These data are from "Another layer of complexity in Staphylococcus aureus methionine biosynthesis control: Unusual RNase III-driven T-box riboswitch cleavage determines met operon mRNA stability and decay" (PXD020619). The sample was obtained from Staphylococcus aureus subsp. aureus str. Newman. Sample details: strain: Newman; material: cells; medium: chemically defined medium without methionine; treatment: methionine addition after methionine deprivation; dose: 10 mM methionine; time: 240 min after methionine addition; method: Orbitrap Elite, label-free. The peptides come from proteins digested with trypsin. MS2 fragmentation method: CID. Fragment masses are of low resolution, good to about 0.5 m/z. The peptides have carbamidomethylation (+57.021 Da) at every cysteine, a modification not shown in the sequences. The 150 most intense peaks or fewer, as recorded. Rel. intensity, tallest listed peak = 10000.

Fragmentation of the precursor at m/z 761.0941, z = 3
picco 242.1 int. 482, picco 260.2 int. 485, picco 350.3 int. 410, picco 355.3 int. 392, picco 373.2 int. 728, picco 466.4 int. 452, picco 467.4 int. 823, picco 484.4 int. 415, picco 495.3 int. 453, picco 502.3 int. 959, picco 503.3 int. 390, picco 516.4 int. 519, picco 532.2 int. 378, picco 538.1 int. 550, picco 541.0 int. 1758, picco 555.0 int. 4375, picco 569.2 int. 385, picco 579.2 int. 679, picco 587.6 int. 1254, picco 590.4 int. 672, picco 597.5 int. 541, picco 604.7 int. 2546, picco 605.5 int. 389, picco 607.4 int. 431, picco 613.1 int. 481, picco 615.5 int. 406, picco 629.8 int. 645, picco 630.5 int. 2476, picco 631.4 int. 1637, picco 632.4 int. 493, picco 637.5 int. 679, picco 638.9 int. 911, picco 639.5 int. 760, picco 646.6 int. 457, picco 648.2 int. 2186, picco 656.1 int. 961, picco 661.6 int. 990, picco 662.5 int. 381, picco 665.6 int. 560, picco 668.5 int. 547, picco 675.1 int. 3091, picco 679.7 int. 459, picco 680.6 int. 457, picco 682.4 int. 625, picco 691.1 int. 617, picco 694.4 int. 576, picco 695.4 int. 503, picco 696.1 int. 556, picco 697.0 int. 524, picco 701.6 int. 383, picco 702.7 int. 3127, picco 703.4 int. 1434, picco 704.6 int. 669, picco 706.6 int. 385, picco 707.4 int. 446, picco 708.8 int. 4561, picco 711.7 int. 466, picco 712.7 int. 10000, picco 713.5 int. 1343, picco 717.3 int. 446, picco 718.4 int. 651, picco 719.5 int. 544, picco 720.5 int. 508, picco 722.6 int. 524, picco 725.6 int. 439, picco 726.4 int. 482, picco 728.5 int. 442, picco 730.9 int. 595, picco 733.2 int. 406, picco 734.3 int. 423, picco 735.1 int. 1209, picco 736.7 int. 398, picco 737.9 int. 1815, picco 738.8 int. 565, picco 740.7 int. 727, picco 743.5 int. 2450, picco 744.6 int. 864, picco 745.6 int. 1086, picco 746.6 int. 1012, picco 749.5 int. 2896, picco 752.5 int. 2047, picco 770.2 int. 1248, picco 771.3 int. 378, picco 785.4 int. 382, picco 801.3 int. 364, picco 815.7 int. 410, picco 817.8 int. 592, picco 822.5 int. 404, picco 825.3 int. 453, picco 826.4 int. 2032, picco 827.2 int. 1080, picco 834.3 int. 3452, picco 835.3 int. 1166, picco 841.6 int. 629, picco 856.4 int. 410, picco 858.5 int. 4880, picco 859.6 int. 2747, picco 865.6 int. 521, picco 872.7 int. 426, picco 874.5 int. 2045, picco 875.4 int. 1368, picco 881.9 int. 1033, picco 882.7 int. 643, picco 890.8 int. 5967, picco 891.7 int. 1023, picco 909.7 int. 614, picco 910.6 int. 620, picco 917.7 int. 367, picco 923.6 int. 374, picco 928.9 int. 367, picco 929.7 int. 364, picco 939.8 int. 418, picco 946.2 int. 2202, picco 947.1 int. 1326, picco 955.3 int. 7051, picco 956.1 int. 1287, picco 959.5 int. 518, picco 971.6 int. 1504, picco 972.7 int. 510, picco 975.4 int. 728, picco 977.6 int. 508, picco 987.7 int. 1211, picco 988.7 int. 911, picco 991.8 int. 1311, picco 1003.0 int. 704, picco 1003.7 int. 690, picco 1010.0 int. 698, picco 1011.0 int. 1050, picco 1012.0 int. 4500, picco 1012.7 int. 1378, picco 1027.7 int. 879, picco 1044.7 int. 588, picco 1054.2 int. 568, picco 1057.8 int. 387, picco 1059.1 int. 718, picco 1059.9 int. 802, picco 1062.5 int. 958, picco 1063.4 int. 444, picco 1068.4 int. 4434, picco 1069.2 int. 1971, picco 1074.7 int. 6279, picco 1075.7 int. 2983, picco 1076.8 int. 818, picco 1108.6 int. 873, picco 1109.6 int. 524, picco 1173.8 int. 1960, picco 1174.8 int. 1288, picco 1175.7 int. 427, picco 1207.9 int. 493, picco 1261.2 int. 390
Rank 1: ASTLEIKDLHVSIEDKEILK (99%)
Elemental formula: C101H173N25O34; Mass error: +1.2 ppm; Explained intensity: 55%; Backbone bonds with an ion: 13 of 19; Organism: Staphylococcus aureus; Measured neutral mass: 2280.260 Da
Fragment ions: 502.3: b5 | 503.3: b5 M+1 | 555.0: b10++ | 587.6: y10++ | 604.7: b11++ | 615.5: b6 | 630.5: y5 | 648.2: b12++ | 656.1: y11++ | 675.1: y17+++ or b18+++ | 708.8: y18+++ | 712.7: y12++ | 743.5: b7 | 744.6: b7 M+1 | 745.6: y6 | 770.2: y13++ | 826.4: b15++ | 834.3: y14++ | 858.5: b8 | 859.6: b8 M+1 | 874.5: y7 | 875.4: y7 M+1 | 890.8: y15++ or b16++ | 946.2: b17-H2O++ or y16-H2O++ | 955.3: y16++ or b17++ | 971.6: b9 | 972.7: b9 M+1 | 987.7: y8 | 988.7: y8 M+1 | 1012.0: y17++ or b18++ | 1068.4: b19++ | 1074.7: y9 | 1075.7: y9 M+1 | 1108.6: b10 | 1109.6: b10 M+1 | 1173.8: y10 | 1174.8: y10 M+1